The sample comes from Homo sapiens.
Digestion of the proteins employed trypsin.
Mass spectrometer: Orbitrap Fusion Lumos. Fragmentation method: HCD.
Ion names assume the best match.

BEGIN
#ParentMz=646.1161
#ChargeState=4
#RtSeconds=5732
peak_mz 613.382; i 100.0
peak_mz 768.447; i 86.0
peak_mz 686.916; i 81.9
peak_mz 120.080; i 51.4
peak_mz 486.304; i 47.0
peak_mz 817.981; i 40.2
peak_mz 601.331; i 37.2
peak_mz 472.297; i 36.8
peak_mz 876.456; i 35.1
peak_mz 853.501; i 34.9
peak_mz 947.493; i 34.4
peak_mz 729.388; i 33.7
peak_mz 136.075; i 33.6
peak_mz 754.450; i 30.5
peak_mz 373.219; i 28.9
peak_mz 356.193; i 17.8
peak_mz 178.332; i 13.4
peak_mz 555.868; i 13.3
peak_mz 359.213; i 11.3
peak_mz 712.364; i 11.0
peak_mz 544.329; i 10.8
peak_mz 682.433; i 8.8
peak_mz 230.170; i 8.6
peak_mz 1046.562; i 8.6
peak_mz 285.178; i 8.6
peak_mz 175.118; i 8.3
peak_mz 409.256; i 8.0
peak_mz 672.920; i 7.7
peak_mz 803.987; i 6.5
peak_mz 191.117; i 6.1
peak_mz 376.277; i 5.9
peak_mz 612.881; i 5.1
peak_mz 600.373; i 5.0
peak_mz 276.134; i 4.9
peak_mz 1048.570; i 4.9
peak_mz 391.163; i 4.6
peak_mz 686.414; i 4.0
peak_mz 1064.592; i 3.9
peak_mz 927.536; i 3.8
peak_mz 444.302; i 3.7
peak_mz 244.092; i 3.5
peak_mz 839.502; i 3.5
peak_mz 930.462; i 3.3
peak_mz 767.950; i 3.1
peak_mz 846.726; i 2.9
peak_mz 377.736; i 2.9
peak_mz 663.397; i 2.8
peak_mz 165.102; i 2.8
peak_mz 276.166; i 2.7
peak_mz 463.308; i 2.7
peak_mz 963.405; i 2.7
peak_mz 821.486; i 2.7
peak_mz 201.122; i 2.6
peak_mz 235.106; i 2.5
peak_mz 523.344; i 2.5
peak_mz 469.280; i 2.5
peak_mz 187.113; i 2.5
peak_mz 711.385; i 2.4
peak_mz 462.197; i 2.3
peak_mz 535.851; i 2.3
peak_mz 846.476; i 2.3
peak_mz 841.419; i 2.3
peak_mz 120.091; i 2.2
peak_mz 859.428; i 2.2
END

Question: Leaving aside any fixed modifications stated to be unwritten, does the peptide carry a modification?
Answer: Yes, namely a TMT 6/10/11-plex tag on the N-terminus and a TMT 6/10/11-plex tag on K6.

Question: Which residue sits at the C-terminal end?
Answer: It is arginine (R).

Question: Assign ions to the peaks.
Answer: 175.118 is y1; 276.166 is y2; 373.219 is y3; 187.113 is y3++; 486.304 is y4; 601.331 is y5; 729.388 is y6; 876.456 is y7; 947.493 is y8; 1046.562 is y9; 359.213 is b1; 472.297 is b2; 682.433 is b4; 555.868 is b6++; 613.382 is b7++; 686.916 is b8++; 768.447 is b9++; 817.981 is b10++; 853.501 is b11++; 1048.570 is b14++; 356.193 is y3-NH3; 469.280 is y4-NH3; 711.385 is y6-H2O; 712.364 is y6-NH3; 859.428 is y7-NH3; 930.462 is y8-NH3; 444.302 is a2; 244.092 is internal QD; 276.134 is internal FQ; 391.163 is internal FQD; 462.197 is internal AFQD; 544.329 is internal AK[TMT6plex]D; 120.080 is F immonium; 136.075 is Y immonium; 230.170 is cleaved tag

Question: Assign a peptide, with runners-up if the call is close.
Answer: [TMT6plex]-EIPLAK[TMT6plex]DFYVAFQDLPTR
Assignment confidence: 99%
Close rivals: none in contention

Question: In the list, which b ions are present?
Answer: b1, b2, b4, b6, b7, b8, b9, b10, b11 and b14.

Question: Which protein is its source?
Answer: DNA replication licensing factor MCM6 (MCM6, Q14566), residues 103 to 120.

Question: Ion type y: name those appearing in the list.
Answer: y1, y2, y3, y4, y5, y6, y7, y8 and y9.